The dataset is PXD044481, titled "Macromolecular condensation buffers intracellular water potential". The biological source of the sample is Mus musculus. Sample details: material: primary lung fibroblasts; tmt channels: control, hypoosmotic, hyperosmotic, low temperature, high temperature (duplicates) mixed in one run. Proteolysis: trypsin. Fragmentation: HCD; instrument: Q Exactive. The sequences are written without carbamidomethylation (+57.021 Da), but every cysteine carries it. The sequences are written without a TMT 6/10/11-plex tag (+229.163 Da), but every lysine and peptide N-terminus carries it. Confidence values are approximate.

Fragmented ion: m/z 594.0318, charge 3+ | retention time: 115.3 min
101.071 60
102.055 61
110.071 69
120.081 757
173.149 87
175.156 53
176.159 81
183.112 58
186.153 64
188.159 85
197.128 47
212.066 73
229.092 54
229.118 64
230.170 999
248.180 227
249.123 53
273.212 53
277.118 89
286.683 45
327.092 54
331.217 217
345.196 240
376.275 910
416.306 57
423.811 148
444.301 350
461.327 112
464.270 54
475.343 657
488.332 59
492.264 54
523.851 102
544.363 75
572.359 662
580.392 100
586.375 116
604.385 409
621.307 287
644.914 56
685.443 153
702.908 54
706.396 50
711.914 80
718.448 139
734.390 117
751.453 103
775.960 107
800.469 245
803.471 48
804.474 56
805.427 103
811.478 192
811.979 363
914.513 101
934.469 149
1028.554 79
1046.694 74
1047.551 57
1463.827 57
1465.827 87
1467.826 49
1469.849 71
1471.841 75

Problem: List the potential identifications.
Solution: DFEIAELKK
Match confidence: almost certain, 99%

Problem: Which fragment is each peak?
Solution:
m/z 376.275: y(1)
m/z 423.811: y(3) 2+
m/z 488.332: y(4) 2+
m/z 1046.694: y(5)
m/z 523.851: y(5) 2+
m/z 580.392: y(6) 2+
m/z 644.914: y(7) 2+
m/z 718.448: y(8) 2+
m/z 345.196: b(1)
m/z 492.264: b(2)
m/z 621.307: b(3)
m/z 734.390: b(4)
m/z 805.427: b(5)
m/z 934.469: b(6)
m/z 1047.551: b(7)
m/z 702.908: b(8) 2+
m/z 464.270: a(2)
m/z 706.396: a(4)
m/z 102.055: immonium E
m/z 120.081: immonium F
m/z 230.170: intact tag
Another precursor seems to contribute: TLQLDNNFEVK [z=3] - b(2) 444.301, y(2) 475.343, b(3) 572.359, y(3) 604.385, b(4) 685.443, y(4) 751.453, b(5) 800.469, b(6) 914.513, b(7) 1028.554